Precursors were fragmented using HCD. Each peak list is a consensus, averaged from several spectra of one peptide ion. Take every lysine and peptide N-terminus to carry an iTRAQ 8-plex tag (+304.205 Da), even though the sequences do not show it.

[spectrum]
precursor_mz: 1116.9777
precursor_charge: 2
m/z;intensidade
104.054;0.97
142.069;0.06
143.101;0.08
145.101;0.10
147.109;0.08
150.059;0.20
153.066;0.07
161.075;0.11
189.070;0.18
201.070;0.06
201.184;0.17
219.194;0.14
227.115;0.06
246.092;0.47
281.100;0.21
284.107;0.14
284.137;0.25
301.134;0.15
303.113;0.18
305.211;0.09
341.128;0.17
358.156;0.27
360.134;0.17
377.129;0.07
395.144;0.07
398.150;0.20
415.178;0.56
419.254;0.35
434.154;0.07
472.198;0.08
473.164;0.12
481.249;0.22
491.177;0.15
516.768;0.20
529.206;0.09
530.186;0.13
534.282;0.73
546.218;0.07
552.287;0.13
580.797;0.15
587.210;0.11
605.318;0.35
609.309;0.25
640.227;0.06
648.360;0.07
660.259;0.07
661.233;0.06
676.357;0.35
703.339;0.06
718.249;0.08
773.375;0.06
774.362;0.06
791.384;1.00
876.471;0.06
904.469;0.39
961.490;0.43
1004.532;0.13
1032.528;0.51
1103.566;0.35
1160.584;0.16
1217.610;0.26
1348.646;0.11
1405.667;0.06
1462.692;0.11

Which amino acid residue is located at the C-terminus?
Methionine [M].

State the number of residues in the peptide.
The peptide has 22 residues.

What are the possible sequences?
* NDAADLGAAGGMGGMGGMGGMM: 0.99

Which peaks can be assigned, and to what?
* 104.05 = imm(M)
* 150.06 = y1
* 161.08 = int(GM-CO)
* 189.07 = int(GM)
* 246.09 = int(GGM)
* 281.10 = y2
* 303.11 = int(GGMG)
* 305.21 = intact tag
* 377.13 = y4-H2O
* 395.14 = y4
* 419.25 = b1
* 534.28 = b2
* 605.32 = b3
* 640.23 = y7
* 648.36 = a4
* 676.36 = b4
* 773.38 = b5-H2O
* 774.36 = b5-NH3
* 791.38 = b5
* 876.47 = a6
* 904.47 = b6
* 961.49 = b7
* 1004.53 = a8
* 1032.53 = b8
* 1103.57 = b9
* 1160.58 = b10
* 1217.61 = b11
* 1348.65 = b12
* 1405.67 = b13
* 1462.69 = b14

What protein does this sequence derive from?
Chaperonin GroEL (groEL, P0A6F5), residues 527 to 548.

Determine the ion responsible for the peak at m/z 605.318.
The m/z 605.318 peak is b3, meaning the first 3 residues (NDA), charge 1+.

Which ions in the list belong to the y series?
y1, y2, y4 and y7.